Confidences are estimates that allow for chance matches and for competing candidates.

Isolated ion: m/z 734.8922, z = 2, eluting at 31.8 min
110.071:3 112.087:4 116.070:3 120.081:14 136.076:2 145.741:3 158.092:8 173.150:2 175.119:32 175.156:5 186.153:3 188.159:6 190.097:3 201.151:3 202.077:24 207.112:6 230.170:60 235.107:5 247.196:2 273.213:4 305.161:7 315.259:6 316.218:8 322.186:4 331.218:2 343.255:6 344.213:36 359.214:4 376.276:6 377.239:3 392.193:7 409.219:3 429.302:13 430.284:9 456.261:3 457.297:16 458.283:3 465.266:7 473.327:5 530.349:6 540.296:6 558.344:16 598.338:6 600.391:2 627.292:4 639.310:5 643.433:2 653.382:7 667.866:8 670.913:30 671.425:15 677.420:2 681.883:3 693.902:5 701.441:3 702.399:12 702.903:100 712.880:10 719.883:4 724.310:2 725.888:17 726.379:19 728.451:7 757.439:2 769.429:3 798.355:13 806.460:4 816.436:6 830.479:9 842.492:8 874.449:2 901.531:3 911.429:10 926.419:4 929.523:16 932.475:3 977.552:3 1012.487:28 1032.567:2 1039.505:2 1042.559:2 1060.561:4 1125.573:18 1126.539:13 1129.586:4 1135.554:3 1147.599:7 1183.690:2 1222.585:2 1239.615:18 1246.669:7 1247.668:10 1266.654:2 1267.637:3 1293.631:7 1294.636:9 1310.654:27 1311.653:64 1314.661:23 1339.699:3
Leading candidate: (+229.16)-LSLGTEFSTER
Reliability: 85%
Elemental formula: C61[13C]4H106N15[15N]O22
Mass error: -5.0 ppm
Cleavages seen: 8 of 10
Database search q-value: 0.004
Protein: Patatin (EU348_21350, A0A411DT57)
Residues: 534-544
Measured neutral mass: 1467.770 Da
Stretches of unproven order: S8-E10
Peak annotations: intact tag 230.170; y1 175.119; precursor-NH3++ 726.379; precursor-H2O++ 725.888; imm F 120.081; y10 1126.539; b6 830.479; b2 430.284; y1-NH3 158.092; b1 343.255; a1 315.259; y5 639.310; y8 926.419; imm R-NH3 112.087; b5 701.441; b7 977.552; b4 600.391; y9 1039.505

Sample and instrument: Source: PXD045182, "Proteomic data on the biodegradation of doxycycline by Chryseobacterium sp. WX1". Species of origin: Chryseobacterium sp. P567. Recorded for this sample: strain: WX1; material: cells; time: 24 h; medium: doxycycline degradation medium. The proteins underwent trypsin digestion. Instrument: Orbitrap Exploris 480, HCD.